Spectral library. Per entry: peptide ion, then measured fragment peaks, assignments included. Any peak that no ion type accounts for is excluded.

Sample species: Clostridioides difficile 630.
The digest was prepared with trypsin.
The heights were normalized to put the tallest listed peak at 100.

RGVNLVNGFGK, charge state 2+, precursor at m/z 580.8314
512.33 2 a5
522.27 4 y5
540.32 3 b5
572.31 9 precursor-NH3++
753.44 15 b7
810.46 56 b8
929.53 62 a9
957.53 100 b9
1014.55 78 b10
Reliability: strong, 95%

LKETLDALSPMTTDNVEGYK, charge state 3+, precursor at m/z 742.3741
367.20 3 y3
478.23 2 y4-H2O
496.24 5 y4
546.22 3 int(PMTTD)
595.31 2 y5
700.39 5 b6
709.35 32 y6
771.43 10 b7
824.38 48 y7
884.51 27 b8
925.43 46 y8
953.53 19 b9-H2O
971.54 54 b9
1026.47 95 y9
1157.51 15 y10
1236.56 38 y11-H2O
1254.57 100 y11
1341.60 28 y12
Reliability: very strong, 99%

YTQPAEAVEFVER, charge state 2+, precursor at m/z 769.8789
550.30 1 y4
679.34 3 y5
778.41 4 y6
849.45 10 y7
960.48 1 y8-H2O
978.49 4 y8
1049.53 4 y9
1128.57 1 y10-H2O
1146.58 100 y10
1256.63 3 y11-H2O
1257.61 5 y11-NH3
Reliability: very strong, 99%

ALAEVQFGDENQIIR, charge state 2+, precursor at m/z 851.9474
643.39 9 y5
754.42 5 y6-H2O
759.40 2 b7
772.43 31 y6
887.46 11 y7
927.45 3 y8-NH3
944.48 66 y8
1091.55 100 y9
1201.59 28 y10-H2O
1202.58 92 y10-NH3
1318.67 42 y11
1447.72 3 y12
Reliability: very strong, 99%